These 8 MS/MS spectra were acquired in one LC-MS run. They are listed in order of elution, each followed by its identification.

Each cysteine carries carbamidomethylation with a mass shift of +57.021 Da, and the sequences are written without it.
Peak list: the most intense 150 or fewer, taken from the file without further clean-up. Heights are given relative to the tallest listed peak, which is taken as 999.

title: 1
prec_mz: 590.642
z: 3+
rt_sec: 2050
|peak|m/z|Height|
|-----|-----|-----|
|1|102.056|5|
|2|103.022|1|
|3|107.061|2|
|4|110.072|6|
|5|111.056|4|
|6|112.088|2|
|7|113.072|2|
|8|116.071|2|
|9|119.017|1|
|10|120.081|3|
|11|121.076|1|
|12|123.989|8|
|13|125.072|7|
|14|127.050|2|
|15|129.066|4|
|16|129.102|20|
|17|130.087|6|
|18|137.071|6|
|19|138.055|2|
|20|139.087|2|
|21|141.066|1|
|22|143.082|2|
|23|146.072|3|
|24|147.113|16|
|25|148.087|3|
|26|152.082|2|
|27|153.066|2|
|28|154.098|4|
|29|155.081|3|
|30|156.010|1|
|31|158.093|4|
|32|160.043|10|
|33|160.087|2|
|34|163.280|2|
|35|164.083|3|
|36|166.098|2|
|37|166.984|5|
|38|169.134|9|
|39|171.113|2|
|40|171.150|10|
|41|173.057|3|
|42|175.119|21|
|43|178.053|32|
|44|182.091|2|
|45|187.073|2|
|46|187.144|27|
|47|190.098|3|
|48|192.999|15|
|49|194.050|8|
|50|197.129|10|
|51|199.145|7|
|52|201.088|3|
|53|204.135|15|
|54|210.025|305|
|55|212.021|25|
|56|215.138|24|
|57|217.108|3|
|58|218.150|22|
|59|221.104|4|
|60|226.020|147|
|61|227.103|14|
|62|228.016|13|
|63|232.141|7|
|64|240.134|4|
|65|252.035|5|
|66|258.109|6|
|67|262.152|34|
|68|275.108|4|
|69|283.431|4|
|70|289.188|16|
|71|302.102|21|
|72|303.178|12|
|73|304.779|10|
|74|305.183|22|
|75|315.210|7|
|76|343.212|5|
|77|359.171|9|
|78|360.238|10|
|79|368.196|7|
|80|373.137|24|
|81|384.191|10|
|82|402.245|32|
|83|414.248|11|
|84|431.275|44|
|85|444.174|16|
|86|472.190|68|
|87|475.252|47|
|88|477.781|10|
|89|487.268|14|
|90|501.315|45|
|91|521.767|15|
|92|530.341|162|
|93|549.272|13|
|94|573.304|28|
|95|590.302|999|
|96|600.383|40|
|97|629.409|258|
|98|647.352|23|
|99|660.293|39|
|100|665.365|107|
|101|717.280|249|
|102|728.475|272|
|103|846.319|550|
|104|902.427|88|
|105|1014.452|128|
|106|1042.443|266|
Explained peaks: 147.113 y1 +K, 360.238 y3 +GR, 431.275 y4 +A, 530.341 y5 +V, 629.409 y6 +V, 315.210 y6++, 728.475 y7 +V, 717.280 b6, 846.319 b7 +E, 472.190 b8++ +P, 1042.443 b9 +V, 129.102 y1-H2O, 130.087 y1-NH3, 343.212 y3-NH3, 414.248 y4-NH3, 1014.452 a9, 129.066 internal AG, 169.134 internal PV-CO, 171.113 internal VA, 171.150 internal VV-CO, 197.129 internal PV, 199.145 internal VV, 227.103 internal EP, 102.056 Imm-E, 112.088 Imm-R-NH3
Call: NDRDTDEPVVVVAGRK, firm
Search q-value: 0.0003
Organism: Chlamydomonas reinhardtii

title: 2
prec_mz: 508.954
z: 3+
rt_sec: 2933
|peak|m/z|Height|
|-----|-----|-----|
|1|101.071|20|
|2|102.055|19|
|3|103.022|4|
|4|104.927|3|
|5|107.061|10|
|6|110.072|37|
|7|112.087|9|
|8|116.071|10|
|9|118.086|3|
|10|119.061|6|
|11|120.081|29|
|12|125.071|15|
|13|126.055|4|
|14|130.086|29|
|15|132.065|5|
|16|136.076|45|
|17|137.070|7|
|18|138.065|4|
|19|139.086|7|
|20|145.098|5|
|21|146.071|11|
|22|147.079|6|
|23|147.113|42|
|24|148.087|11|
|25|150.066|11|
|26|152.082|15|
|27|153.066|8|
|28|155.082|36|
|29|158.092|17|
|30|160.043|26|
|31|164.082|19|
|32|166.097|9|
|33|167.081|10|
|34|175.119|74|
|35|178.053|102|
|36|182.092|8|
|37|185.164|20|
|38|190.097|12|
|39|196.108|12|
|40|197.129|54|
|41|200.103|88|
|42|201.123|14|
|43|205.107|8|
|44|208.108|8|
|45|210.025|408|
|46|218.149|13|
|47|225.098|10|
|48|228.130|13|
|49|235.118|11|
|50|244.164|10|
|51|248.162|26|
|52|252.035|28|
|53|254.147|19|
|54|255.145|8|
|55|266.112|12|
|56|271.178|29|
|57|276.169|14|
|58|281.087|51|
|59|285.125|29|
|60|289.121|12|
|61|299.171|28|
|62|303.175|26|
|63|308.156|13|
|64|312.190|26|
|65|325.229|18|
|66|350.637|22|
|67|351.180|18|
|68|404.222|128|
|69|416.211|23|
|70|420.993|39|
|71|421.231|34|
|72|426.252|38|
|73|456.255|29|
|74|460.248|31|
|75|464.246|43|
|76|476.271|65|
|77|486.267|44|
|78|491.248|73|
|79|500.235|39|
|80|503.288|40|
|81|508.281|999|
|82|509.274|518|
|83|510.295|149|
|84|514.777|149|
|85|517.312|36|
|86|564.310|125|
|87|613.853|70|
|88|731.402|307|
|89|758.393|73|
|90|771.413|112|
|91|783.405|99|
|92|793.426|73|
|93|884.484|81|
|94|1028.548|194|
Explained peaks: 147.113 y1 +K, 218.149 y2 +A, 145.098 y3++ +A, 771.413 y8, 884.484 y9 +L, 486.267 y10++ +S, 1028.548 y11 +G, 514.777 y11++, 564.310 y12++ +V, 613.853 y13++ +V, 200.103 b3 +GAA, 299.171 b4 +V, 130.086 y1-NH3, 201.123 y2-NH3, 271.178 y3-H2O, 182.092 b3-H2O, 101.071 a2, 112.087 Imm-R-NH3
Call: GAAVVVGSLDGRGPAAK, firm
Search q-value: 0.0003
Organism: Chlamydomonas reinhardtii

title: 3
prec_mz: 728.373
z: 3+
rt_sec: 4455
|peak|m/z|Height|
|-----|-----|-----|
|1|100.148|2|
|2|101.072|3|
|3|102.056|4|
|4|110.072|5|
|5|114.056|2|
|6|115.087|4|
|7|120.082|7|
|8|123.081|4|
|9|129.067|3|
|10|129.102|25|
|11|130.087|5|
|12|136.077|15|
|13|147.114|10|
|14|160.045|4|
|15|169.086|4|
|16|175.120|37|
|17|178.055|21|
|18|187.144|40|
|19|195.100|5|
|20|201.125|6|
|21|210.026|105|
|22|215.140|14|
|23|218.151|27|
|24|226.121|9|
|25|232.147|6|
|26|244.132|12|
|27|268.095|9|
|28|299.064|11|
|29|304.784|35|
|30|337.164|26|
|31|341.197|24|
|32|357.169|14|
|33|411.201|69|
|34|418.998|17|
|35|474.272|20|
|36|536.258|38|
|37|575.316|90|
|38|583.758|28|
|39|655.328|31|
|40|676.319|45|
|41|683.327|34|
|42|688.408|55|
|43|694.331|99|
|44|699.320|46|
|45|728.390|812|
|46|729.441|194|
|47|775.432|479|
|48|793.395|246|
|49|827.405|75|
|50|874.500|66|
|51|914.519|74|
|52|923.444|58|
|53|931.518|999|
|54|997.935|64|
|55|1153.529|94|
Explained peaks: 175.120 y1 +R, 474.272 y4 +EAV, 575.316 y5 +T, 688.408 y6 +I, 775.432 y7 +S, 874.500 y8 +V, 931.518 y9 +G, 337.164 b3 +AQH, 169.086 b3++, 536.258 b6 +AGA, 694.331 b8 +SA, 793.395 b9 +V, 1153.529 b13, 676.319 b8-H2O, 129.067 internal AG, 187.144 internal IT-CO, 201.125 internal SI, 215.140 internal IT, 226.121 internal SGV-H2O, 244.132 internal SGV, 101.072 Imm-Q, 102.056 Imm-E, 110.072 Imm-H
Call: AQHAGASAVESSGVGVSITEAVR, firm
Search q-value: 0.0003
Organism: Chlamydomonas reinhardtii

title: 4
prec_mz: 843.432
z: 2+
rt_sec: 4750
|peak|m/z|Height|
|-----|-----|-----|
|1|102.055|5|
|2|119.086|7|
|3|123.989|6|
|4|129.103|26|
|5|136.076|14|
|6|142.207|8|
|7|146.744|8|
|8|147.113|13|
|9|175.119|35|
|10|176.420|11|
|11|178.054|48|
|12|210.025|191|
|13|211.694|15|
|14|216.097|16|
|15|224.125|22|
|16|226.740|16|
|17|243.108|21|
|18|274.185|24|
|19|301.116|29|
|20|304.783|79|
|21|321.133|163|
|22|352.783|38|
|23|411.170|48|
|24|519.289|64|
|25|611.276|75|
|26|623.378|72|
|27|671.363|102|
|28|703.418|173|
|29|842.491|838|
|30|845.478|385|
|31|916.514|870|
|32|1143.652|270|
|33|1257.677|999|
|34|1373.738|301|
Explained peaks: 175.119 y1 +R, 519.289 y5, 703.418 y7 +AI, 845.478 y9 +AA, 916.514 y10 +A, 1143.652 y13 +GGL, 1257.677 y15 +GG, 243.108 b4, 411.170 b6-H2O
Call: AGGGADGGGGLAAAAITATAR, good
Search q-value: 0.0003
Organism: Chlamydomonas reinhardtii

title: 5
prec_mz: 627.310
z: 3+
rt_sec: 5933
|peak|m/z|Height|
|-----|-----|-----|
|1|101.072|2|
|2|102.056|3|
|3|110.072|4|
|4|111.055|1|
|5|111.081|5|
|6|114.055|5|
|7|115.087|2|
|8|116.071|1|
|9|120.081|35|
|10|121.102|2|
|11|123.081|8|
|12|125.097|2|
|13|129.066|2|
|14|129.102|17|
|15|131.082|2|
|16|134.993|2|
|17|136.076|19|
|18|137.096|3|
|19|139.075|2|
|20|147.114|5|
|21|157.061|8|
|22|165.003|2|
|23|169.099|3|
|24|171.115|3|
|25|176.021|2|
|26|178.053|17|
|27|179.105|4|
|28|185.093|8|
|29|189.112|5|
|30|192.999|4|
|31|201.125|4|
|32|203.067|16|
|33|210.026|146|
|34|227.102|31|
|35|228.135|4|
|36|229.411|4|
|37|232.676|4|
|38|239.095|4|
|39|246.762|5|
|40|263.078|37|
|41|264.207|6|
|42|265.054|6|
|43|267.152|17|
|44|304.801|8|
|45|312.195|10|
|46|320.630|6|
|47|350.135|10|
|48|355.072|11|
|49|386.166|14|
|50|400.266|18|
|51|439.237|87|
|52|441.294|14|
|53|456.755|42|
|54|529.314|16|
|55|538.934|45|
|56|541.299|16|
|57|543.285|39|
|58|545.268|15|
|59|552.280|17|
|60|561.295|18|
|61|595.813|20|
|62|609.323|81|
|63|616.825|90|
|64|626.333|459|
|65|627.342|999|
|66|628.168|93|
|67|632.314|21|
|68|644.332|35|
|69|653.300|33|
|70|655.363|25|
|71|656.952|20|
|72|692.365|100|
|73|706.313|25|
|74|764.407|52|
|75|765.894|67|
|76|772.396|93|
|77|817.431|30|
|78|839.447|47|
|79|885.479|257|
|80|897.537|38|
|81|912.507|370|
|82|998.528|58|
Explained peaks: 147.114 y1 +K, 400.266 y3 +PR, 529.314 y4 +E, 644.332 y5 +D, 772.396 y6 +Q, 885.479 y7 +L, 692.365 y12++, 765.894 y13++ +F, 839.447 y14++ +F, 203.067 b2 +SD, 350.135 b3 +F, 129.102 y1-H2O, 386.166 internal GEQA, 101.072 Imm-Q, 102.056 Imm-E, 120.081 Imm-F
Call: SDFFGEQALLQDEPRK, firm
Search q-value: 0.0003
Organism: Chlamydomonas reinhardtii

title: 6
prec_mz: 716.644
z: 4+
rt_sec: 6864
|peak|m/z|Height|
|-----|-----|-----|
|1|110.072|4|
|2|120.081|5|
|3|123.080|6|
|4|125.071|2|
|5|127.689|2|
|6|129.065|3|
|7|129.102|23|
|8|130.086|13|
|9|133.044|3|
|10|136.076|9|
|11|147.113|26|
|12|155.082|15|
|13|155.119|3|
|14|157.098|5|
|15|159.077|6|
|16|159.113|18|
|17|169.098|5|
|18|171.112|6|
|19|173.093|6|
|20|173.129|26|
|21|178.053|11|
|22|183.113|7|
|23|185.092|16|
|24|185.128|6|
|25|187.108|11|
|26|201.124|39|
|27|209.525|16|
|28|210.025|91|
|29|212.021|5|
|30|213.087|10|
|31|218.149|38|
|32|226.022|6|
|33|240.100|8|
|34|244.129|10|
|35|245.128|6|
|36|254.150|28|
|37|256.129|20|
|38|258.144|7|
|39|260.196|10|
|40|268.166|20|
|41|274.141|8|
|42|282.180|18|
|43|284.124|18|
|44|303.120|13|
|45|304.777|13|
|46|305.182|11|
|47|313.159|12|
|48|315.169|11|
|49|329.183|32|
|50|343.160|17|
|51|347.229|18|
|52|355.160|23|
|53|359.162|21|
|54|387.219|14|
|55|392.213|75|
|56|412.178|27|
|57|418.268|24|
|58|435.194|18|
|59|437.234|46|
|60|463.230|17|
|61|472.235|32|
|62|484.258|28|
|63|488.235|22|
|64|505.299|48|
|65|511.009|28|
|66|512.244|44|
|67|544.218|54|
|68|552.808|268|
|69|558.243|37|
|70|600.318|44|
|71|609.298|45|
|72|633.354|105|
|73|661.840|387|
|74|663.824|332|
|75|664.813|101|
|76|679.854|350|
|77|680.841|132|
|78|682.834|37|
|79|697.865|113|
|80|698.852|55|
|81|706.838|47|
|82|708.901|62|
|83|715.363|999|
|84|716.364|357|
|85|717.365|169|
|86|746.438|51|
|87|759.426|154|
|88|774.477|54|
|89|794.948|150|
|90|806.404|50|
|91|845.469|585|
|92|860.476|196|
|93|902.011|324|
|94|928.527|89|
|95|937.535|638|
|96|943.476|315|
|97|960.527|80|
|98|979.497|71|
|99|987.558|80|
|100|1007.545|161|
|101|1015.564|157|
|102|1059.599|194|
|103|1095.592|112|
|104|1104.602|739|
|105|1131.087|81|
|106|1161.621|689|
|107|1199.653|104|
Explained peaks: 147.113 y1 +K, 260.196 y2 +L, 347.229 y3 +S, 418.268 y4 +A, 774.477 y7 +KVE, 960.527 y9 +AD, 708.901 y13++, 759.426 y14++ +T, 794.948 y15++ +A, 845.469 y16++ +T, 902.011 y17++ +L, 937.535 y18++ +A, 1015.564 y20++ +GV, 201.124 b2 +LS, 387.219 b4 +VS, 129.102 y1-H2O, 130.086 y1-NH3, 1199.653 y11-NH3, 928.527 y18-H2O++, 183.113 b2-H2O, 282.180 b3-H2O, 173.129 a2, 244.129 internal SGV, 256.129 internal SVS-H2O, 274.141 internal SVS, 472.235 internal DKVE
Call: LSVSSTTASGVALTATTVQKADKVEASLK, firm
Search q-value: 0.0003
Organism: Chlamydomonas reinhardtii
Probable co-eluting peptide: ASLGPFNIQISSAK (2+), giving 159.077 b2, 218.149 y2, 305.182 y3, 329.183 b4, 392.213 y4, 505.299 y5, 633.354 y6, 746.438 y7, 860.476 y8, 1007.545 y9, 1104.602 y10, 1161.621 y11

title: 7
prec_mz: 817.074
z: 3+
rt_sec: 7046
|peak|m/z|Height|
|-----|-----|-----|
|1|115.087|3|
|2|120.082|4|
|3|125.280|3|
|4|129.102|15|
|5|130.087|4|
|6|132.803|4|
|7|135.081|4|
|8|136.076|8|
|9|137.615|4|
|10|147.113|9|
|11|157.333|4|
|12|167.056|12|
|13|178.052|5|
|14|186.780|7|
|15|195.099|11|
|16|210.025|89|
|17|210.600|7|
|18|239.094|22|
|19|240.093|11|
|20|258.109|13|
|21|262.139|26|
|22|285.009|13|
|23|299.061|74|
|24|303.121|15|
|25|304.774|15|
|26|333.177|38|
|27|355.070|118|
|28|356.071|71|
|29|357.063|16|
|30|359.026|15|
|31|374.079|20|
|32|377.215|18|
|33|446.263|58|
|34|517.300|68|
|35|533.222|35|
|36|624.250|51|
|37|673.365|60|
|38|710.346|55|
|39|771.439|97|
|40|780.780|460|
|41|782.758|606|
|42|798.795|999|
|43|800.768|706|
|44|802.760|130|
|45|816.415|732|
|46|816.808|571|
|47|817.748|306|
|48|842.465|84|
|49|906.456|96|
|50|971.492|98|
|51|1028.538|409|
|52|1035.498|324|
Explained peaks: 147.113 y1 +K, 262.139 y2 +D, 333.177 y3 +A, 446.263 y4 +L, 517.300 y5 +A, 906.456 y8 +EM[+15.9949]L, 1035.498 y9 +E, 771.439 b7, 842.465 b8 +A, 1028.538 b10 +AD, 129.102 y1-H2O, 130.087 y1-NH3, 377.215 b7-H2O++, 258.109 internal AAD
Call: KQTNLSVAADVDTAEEM[+15.9949]LALADK, good
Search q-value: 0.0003
Organism: Chlamydomonas reinhardtii

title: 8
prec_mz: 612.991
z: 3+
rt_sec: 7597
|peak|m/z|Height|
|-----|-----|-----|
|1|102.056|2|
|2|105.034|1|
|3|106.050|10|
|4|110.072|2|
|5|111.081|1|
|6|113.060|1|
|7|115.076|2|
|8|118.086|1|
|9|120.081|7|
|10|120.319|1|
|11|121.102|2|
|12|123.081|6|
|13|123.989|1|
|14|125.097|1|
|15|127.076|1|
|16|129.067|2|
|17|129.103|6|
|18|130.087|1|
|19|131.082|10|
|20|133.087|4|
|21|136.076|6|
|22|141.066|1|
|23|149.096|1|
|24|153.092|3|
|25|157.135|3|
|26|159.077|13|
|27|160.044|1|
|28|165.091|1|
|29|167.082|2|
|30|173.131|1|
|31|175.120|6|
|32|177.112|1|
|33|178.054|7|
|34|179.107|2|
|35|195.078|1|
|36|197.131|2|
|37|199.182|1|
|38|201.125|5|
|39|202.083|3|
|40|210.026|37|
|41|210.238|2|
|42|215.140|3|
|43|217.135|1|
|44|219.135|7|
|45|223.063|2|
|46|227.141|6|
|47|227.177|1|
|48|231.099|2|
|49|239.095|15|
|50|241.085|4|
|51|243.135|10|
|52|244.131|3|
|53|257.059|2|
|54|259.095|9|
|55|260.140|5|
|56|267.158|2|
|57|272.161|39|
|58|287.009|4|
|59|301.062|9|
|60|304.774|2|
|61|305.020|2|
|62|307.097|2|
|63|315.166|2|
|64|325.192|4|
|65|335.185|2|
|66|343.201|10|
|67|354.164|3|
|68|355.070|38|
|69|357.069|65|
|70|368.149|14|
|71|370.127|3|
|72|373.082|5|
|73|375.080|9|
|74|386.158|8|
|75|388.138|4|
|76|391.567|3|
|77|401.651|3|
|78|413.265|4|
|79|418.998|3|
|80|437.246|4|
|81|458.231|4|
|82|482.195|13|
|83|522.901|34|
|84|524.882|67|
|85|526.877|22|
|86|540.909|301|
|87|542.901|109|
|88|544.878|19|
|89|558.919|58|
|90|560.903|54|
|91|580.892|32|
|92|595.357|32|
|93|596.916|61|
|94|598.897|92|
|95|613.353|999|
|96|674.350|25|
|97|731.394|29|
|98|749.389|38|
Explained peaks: 106.050 y1 +S, 219.135 y2 +L, 159.077 b2 +SA, 272.161 b3 +L, 343.201 b4 +A, 458.231 b5 +D, 749.389 b7 +KY, 201.125 y2-H2O, 141.066 b2-H2O, 325.192 b4-H2O, 131.082 a2, 102.056 Imm-E, 136.076 Imm-Y
Call: SALADKYKQLEEELLS, good
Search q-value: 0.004
Organism: Chlamydomonas reinhardtii

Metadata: The material is from Chlamydomonas reinhardtii. Experimental condition: material: isolated lipid droplets; treatment: nitrogen starvation; genotype: abhd1-2 knockout. Protein digestion was performed with trypsin. Measurements were performed with Q Exactive HF as the instrument.